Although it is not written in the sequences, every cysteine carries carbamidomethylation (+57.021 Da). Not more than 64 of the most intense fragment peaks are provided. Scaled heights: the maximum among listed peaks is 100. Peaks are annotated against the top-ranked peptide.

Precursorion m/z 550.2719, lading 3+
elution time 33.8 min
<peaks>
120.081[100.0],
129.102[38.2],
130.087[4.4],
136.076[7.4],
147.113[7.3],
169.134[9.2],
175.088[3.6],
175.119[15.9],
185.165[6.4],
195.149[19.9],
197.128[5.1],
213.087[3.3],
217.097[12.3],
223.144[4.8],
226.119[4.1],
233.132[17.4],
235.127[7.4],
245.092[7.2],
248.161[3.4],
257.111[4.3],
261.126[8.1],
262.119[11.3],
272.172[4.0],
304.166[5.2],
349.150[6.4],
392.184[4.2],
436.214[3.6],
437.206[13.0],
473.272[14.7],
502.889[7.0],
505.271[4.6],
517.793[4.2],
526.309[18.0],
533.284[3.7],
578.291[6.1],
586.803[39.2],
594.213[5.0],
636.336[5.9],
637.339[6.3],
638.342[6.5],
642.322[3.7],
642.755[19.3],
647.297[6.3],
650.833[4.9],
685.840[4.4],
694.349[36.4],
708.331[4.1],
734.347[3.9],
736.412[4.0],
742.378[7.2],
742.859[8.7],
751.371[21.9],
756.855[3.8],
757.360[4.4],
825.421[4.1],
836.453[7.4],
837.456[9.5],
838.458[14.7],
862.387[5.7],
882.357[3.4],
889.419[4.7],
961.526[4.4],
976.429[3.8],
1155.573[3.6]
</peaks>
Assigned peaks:
ion	m/z
y1+ +R	175.12
y4+ +HTI	526.31
y9++	586.80
y10++ +Q	650.83
y11++ +S	694.35
y12++ +N	751.37
b2+ +FN	262.12
b3+ +S	349.15
y9-NH3+	1155.57
y9-NH3++	578.29
y10-NH3++	642.32
y11-NH3++	685.84
y12-NH3++	742.86
b2-NH3+	245.09
internal QP	226.12
internal PMRFD	647.30
immonium F	120.08
Top hit: FNSQPMRFDHTIR 0.99
Modifications: none
Molecular formula: C72H109N23O20S
Error: -0.1 ppm
Matched intensity: 46%
From protein: Vitellogenin domain-containing protein (apobb.1, A0A8C4GX89)
Residues: 1779-1791
Species: Dicentrarchus labrax
Observed mass: 1647.794 Da
Order not fixed by the main ion series: P5-D9, H10-I12

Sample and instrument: Organism of origin: Dicentrarchus labrax. Serum proteins run briefly into SDS-PAGE, excised as a single band, trypsin digested; peptides separated by reverse-phase nanoLC (Vanquish Neo) and analysed label-free on an Orbitrap Exploris 480. The sample: material: blood serum. The digest was prepared with trypsin. Run on Orbitrap Exploris 480.